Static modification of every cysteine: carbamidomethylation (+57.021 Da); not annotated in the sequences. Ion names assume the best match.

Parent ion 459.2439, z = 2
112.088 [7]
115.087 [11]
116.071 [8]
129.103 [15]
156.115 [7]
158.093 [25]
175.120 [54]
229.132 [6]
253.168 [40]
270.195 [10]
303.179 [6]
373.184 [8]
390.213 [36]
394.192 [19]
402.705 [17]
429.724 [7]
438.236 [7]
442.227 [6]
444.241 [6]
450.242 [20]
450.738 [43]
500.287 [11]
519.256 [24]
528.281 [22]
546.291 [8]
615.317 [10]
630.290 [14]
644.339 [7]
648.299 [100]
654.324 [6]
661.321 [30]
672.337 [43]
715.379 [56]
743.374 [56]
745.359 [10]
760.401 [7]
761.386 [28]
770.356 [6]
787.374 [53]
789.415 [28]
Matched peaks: y6 648.30 | a7 715.38 | b7 743.37 | y1 175.12 | y7-NH3 787.37 | b6 672.34 | prec-NH3^2+ 450.74 | b2-NH3 253.17 | y4 390.21 | y1-NH3 158.09 | y5 519.26 | b4 528.28 | prec-H2O^2+ 450.24 | y7-NH3^2+ 394.19 | y7^2+ 402.71 | y6-H2O 630.29 | a4 500.29 | b5 615.32 | b2 270.20 | y4-NH3 373.18 | imm R-NH3 112.09 | a6 644.34 | y2-NH3 229.13 | y3 303.18 | b6-H2O 654.32
Best match: IREESGAR
Assignment confidence: 99%
Mods: none | Precursor error: +0.7 ppm | Explained intensity: 79% | Backbone bonds with an ion: 7 of 7 | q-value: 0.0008 | Species: Homo sapiens | Observed mass: 916.473 Da

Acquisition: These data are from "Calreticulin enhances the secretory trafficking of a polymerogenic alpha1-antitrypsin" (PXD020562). The specimen is from Homo sapiens. Proteins were digested with trypsin. Fragmentation was done with HCD.